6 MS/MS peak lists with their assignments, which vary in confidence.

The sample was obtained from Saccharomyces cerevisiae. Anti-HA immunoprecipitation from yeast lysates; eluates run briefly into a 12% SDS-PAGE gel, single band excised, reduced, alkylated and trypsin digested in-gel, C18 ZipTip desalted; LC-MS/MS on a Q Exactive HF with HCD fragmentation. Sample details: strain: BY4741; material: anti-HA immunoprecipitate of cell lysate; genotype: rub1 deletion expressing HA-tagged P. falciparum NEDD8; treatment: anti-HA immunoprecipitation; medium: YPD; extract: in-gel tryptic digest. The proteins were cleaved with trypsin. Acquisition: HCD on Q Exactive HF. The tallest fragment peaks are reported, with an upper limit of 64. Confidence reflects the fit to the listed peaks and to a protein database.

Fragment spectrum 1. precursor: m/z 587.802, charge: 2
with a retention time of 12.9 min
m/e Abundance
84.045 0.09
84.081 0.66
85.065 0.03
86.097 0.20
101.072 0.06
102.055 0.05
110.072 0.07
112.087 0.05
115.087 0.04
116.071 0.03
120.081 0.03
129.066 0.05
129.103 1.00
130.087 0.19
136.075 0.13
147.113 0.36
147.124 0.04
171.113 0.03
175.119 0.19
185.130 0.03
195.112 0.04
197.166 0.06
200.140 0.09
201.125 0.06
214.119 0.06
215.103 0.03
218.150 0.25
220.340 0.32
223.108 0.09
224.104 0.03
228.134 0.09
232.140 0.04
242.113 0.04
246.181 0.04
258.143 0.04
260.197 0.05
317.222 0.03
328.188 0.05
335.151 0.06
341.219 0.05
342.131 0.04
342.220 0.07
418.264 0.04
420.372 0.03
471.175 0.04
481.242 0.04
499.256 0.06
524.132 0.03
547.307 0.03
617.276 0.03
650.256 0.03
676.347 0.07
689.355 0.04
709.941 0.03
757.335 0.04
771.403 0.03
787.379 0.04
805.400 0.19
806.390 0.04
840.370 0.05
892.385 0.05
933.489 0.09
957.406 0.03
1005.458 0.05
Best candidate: (fo)-NVKEEETVAK
Certainty: probable, 90%
Other candidates: none
PTMs: formylation on the N-terminus; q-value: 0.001; From protein: Small ribosomal subunit protein eS8A (RPS8A, P0CX39); Organism: Saccharomyces cerevisiae
Peak identities: 147.11 = y1, 218.15 = y2, 317.22 = y3, 418.26 = y4, 547.31 = y5, 676.35 = y6, 805.40 = y7, 933.49 = y8, 242.11 = b2, 499.26 = b4, 757.34 = b6, 129.10 = y1-H2O, 130.09 = y1-NH3, 200.14 = y2-H2O, 201.13 = y2-NH3, 787.38 = y7-H2O, 224.10 = b2-H2O, 481.24 = b4-H2O, 840.37 = b7-H2O, 214.12 = a2, 342.22 = a3, 84.05 = imm. E-H2O, 84.08 = imm. K-NH3, 102.06 = imm. E

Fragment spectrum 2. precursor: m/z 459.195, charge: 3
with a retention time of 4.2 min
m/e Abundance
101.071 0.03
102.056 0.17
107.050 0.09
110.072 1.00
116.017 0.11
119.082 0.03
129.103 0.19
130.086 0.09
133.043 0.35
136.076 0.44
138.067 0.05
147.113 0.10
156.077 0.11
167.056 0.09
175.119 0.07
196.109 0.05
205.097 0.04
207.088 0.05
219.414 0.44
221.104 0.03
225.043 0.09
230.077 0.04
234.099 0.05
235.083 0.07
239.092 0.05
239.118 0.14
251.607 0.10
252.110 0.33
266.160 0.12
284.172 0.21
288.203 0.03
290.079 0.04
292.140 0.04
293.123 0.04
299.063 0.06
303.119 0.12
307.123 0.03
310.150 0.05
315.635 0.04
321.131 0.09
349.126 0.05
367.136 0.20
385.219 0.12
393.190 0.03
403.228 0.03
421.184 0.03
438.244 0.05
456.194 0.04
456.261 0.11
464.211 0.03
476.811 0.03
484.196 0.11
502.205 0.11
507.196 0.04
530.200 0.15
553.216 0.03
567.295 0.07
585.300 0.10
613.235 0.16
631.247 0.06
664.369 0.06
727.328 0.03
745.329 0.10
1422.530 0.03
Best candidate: HNS(fo)YTC(cam)EATHK
Certainty: likely, 70%
Other candidates: HNSYT(fo)C(cam)EATHK (unlikely, 20%)
Peak identities, taking the likeliest candidate: 147.11 = y1, 284.17 = y2, 385.22 = y3, 456.26 = y4, 585.30 = y5, 745.33 = y6, 252.11 = b2, 367.14 = b3, 530.20 = b4, 631.25 = b5, 129.10 = y1-H2O, 130.09 = y1-NH3, 266.16 = y2-H2O, 438.24 = y4-H2O, 567.30 = y5-H2O, 234.10 = b2-H2O, 235.08 = b2-NH3, 349.13 = b3-H2O, 613.24 = b5-H2O, 307.12 = b5-H2O^2, 502.21 = a4, 230.08 = internal NS(fo), 290.08 = internal C(cam)E, 292.14 = internal ATH-H2O, 310.15 = internal ATH, 102.06 = imm. E, 110.07 = imm. H, 133.04 = imm. C(cam), 136.08 = imm. Y

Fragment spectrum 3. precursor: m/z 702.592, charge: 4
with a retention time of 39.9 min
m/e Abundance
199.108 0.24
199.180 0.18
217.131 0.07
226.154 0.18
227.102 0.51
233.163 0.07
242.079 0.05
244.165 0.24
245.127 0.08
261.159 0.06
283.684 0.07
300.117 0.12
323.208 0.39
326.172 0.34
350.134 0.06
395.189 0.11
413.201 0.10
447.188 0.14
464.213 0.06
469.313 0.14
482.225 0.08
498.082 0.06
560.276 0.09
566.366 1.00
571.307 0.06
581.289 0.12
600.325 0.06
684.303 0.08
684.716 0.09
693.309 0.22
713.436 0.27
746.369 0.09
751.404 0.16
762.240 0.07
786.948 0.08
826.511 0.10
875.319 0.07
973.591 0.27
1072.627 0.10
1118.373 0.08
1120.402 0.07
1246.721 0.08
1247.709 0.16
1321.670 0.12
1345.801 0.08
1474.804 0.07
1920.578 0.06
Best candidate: C(cam)GC(cam)KPC(cam)IC(cam)TVPEVSSVFIFPPKPK
Certainty: probable, 90%
Other candidates: none
PTMs: carbamidomethylation on C1, carbamidomethylation on C3, carbamidomethylation on C6 and carbamidomethylation on C8; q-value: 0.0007
Peak identities: 244.17 = y2, 469.31 = y4, 566.37 = y5, 283.68 = y5^2, 713.44 = y6, 826.51 = y7, 973.59 = y8, 1246.72 = y11, 1345.80 = y12, 1474.80 = y13, 226.15 = y2-H2O, 1120.40 = b9-NH3, 323.21 = internal PPK, 326.17 = internal VPE, 413.20 = internal PEVS

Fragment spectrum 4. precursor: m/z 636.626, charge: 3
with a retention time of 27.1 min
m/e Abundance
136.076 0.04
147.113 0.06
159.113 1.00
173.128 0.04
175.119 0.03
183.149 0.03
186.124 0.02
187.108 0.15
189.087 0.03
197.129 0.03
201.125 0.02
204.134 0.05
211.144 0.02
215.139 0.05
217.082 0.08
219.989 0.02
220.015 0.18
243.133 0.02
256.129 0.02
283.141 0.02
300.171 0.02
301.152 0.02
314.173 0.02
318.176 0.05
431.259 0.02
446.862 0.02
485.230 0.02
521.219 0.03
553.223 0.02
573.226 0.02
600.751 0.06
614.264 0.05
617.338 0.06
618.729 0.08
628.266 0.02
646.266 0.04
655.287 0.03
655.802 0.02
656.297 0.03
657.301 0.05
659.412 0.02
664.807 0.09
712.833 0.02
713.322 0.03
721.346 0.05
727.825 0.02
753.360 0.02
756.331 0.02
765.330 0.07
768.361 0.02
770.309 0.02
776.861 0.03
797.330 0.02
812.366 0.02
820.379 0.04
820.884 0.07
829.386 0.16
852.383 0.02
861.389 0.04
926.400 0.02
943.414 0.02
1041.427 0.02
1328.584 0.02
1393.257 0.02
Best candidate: SVSELPIM(ox)HQDWLNGK with a calcium ion in place of two protons (+37.947 Da); the site is not settled
Certainty: probable, 90%
Other candidates: none
Peak identities: 147.11 = y1, 204.13 = y2, 318.18 = y3, 431.26 = y4, 617.34 = y5, 770.31 = y6, 861.39 = y14^2, 187.11 = b2, 646.27 = b11^2, 186.12 = y2-H2O, 301.15 = y3-NH3, 829.39 = y14-CH4SO^2, 852.38 = y14-H2O^2, 256.13 = b3-H2O, 159.11 = a2, 183.15 = internal LP-CO, 189.09 = internal SE-CO, 211.14 = internal LP, 215.14 = internal EL-CO, 217.08 = internal SE, 243.13 = internal EL, 300.17 = internal WL

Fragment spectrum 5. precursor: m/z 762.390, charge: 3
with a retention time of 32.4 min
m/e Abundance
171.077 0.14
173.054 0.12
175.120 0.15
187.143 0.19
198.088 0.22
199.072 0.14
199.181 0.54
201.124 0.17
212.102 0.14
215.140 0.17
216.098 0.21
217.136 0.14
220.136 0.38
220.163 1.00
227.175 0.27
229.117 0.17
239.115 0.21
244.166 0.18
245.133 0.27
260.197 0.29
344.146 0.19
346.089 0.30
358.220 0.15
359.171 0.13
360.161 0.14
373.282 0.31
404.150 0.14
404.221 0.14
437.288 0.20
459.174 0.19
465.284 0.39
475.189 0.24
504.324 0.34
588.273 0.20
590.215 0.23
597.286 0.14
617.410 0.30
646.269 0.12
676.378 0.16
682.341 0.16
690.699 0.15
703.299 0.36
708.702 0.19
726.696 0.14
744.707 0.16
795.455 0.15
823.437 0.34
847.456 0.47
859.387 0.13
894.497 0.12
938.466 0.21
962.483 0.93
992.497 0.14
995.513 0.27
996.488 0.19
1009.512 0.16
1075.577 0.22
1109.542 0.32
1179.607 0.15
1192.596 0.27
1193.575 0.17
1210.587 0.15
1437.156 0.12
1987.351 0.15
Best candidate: unknown

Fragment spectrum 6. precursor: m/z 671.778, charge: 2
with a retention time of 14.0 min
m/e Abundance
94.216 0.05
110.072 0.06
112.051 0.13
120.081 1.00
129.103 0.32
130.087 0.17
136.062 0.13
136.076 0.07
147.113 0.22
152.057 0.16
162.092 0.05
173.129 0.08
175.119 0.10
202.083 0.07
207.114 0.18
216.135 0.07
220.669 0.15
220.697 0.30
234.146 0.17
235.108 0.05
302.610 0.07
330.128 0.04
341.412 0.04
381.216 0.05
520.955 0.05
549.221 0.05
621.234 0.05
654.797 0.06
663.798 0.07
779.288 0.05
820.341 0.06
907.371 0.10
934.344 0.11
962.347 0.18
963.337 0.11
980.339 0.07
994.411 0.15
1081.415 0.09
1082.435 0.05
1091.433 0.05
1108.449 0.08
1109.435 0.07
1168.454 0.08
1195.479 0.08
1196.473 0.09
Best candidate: FSNSSSSNEFSK with a sodium ion in place of a proton (+21.982 Da); the site is not settled
Certainty: probable, 90%
Other candidates: none
From protein: Filaggrin-2 (FLG2, Q5D862); Organism: Homo sapiens
Peak identities: 147.11 = y1, 234.15 = y2, 381.22 = y3, 820.34 = y7, 907.37 = y8, 994.41 = y9, 1108.45 = y10, 1195.48 = y11, 235.11 = b2, 962.35 = b9, 1109.44 = b10, 129.10 = y1-H2O, 130.09 = y1-NH3, 216.14 = y2-H2O, 1091.43 = y10-NH3, 207.11 = a2, 1081.42 = a10, 202.08 = internal SN, 120.08 = imm. F, 1196.47 = y11 iso1